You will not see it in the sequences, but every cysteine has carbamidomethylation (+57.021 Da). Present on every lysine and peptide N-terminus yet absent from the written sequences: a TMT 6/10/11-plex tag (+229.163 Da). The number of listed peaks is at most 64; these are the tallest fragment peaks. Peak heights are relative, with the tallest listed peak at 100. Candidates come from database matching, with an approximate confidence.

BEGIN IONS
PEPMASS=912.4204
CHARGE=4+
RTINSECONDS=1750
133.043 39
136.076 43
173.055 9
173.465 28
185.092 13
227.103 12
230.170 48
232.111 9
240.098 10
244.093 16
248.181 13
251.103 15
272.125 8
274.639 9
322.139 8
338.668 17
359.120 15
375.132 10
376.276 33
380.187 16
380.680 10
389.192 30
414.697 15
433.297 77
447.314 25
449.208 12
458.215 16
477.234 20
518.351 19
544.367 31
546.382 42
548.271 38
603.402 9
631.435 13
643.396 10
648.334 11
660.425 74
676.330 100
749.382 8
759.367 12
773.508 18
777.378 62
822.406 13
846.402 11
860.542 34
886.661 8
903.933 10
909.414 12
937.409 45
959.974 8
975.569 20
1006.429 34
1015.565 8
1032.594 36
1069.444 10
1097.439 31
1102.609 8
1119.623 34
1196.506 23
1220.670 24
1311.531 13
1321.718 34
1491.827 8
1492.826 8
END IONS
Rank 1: none found

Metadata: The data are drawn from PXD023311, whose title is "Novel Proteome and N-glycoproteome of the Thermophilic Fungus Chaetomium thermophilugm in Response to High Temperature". Species of origin: Thermochaetoides thermophila. Experimental condition: strain: CGMCC 3.17990; material: mycelium; medium: CCM medium; time: 3 days growth; temperature: 30, 50 and 55 °C mixed in one TMT set; fraction: 1. The protease used was trypsin. Spectra were acquired by HCD fragmentation; the instrument was Q Exactive Plus.